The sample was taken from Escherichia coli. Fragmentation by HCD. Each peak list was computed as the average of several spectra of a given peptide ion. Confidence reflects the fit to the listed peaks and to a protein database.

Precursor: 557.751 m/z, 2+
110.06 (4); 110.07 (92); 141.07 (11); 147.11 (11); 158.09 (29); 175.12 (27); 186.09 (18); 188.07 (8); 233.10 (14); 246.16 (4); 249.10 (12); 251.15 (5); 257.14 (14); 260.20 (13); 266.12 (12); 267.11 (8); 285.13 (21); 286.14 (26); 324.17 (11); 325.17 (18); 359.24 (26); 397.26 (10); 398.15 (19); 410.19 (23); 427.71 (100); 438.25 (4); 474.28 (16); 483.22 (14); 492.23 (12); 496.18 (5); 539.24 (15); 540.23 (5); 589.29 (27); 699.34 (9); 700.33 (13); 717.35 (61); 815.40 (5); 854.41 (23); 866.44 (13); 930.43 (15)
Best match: MEHQDDLAR (prob. 99%)
Molecular formula: C44H71N15O17S
Explained intensity: 68%
Source protein: Succinate-semialdehyde dehydrogenase [NADP(+)] GabD (gabD, P25526)
Protein's organism: Escherichia coli
Residues the ladder does not order: none
Explained peaks:
175.12 → y1
246.16 → y2
359.24 → y3
474.28 → y4
589.29 → y5
717.35 → y6
854.41 → y7
427.71 → y7++
492.23 → y8++
398.15 → b3
158.09 → y1-NH3
699.34 → y6-H2O
700.33 → y6-NH3
483.22 → y8-H2O++
233.10 → a2
249.10 → internal-EH-H2O
266.12 → internal-HQ
267.11 → internal-EH
496.18 → internal-HQDD
110.07 → imm(H)